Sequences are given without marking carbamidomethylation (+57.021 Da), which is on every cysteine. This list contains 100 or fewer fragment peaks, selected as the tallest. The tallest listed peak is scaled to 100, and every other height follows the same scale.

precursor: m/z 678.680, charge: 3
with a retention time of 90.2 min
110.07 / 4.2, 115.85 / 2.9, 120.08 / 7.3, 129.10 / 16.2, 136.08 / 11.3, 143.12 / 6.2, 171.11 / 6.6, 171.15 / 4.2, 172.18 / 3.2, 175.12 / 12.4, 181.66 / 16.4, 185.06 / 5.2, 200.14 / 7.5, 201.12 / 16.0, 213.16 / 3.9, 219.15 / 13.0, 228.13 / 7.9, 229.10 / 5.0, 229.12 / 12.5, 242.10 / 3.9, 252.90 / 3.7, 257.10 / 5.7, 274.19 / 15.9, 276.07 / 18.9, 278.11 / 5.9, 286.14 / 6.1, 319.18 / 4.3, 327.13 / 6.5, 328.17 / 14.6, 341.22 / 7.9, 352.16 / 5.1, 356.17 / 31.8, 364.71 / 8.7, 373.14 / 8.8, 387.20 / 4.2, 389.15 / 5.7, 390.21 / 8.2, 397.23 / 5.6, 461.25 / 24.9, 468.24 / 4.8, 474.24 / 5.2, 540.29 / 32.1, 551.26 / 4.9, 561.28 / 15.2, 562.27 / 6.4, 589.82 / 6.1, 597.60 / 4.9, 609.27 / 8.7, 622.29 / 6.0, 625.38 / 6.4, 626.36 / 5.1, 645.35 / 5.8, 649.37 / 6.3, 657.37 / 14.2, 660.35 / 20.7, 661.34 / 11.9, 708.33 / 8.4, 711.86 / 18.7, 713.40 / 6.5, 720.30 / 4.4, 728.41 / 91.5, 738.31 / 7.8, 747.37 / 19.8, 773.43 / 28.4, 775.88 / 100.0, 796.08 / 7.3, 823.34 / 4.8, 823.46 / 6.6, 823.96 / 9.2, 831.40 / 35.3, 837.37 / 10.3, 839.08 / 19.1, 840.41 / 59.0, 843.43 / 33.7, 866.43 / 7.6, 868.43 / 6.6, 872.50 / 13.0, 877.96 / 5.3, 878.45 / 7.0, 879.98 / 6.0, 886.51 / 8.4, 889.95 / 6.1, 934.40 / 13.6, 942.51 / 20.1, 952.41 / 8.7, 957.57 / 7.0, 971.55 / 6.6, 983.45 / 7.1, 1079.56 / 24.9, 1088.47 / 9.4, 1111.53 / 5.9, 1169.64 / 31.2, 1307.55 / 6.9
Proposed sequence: CDLGYGAKPWLIVSNNAR 99%
PTMs: only the fixed ones
Theoretical neutral mass: 2033.0153 Da
Intensity explained: 17%
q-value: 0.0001
From protein: Endoribonuclease MazF4 (mazF4, P9WII5)
Position in protein: 12-29
Measured neutral mass: 2033.018 Da
Residues the ladder does not order: C1-D2, G4-Y5, G6-A7, P9-W10, N15-A17
Labelled peaks:
* 136.08 = imm(Y)
* 175.12 = y1
* 276.07 = b2
* 389.15 = b3
* 474.24 = y4
* 561.28 = y5
* 622.29 = b11-H2O++
* 649.37 = y11++
* 660.35 = y6
* 713.40 = y13++
* 773.43 = y7
* 823.46 = y15++
* 823.96 = y15++ isotope
* 879.98 = y16++
* 886.51 = y8
* 1169.64 = y10
Likely co-fragmented peptide: DIGTVVFPDAPVK, charge 2, m/z 679.37; its peaks: b2 229.12, b3 286.14, y6 626.36, y8 872.50, y9 971.55

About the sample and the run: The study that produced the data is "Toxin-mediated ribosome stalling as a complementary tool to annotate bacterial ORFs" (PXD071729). Source species: Mycobacterium tuberculosis H37Rv. The digest was prepared with trypsin. The spectra were recorded on Orbitrap Eclipse.